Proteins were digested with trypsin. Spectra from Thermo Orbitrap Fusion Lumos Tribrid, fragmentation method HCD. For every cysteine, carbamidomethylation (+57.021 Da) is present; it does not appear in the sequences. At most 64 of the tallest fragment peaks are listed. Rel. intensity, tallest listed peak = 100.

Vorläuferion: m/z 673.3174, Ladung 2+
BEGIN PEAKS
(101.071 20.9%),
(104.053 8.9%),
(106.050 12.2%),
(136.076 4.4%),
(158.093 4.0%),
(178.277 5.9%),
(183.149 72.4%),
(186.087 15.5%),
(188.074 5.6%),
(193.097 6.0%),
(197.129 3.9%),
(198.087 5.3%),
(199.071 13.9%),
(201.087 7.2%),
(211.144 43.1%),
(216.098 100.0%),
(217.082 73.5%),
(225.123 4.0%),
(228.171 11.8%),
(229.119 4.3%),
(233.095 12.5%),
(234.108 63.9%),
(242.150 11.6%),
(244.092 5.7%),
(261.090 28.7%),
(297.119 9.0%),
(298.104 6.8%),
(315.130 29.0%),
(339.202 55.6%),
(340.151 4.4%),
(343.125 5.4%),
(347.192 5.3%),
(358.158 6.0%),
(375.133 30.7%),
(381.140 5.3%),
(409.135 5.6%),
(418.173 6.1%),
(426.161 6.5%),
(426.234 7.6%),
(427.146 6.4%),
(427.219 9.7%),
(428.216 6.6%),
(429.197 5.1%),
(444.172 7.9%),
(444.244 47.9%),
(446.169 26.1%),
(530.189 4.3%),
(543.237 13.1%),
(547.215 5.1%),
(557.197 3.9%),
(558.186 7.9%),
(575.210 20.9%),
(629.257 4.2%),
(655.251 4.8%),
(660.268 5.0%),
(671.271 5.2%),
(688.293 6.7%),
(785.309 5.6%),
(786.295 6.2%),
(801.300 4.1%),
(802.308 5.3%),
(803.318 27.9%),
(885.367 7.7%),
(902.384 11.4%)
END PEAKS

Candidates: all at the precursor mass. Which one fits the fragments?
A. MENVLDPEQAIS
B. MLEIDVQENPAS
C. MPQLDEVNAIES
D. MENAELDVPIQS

D, MENAELDVPIQS. How many b and y ions match? 3 for A, 1 for B, 1 for C and 11 for D.

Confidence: 99%
Peak identities: 101.071 [imm. Q] | 104.053 [imm. M] | 106.050 [y1+] | 158.093 [internal NA-CO] | 183.149 [internal PI-CO] | 186.087 [internal NA] | 197.129 [internal VP] | 201.087 [internal AE] | 211.144 [internal PI] | 216.098 [y2-H2O+] | 217.082 [y2-NH3+] | 229.119 [internal LD] | 233.095 [a2+] | 234.108 [y2+] | 242.150 [internal IQ] | 244.092 [internal EN] | 261.090 [b2+] | 297.119 [internal ENA-H2O] | 315.130 [internal ENA] | 339.202 [internal PIQ] | 340.151 [internal ELD-H2O] | 347.192 [y3+] | 358.158 [internal ELD] | 375.133 [b3+] | 418.173 [a4+] | 426.234 [y4-H2O+] | 427.219 [y4-NH3+] | 428.216 [internal NAEL] | 429.197 [internal AELD] | 444.172 [internal ENAE] | 444.244 [y4+] | 446.169 [b4+] | 547.215 [a5+] | 557.197 [b5-H2O+] | 558.186 [b5-NH3+] | 575.210 [b5+] | 671.271 [b6-NH3+] | 688.293 [b6+] | 785.309 [b7-H2O+] | 786.295 [b7-NH3+] | 803.318 [b7+] | 885.367 [b8-NH3+] | 902.384 [b8+]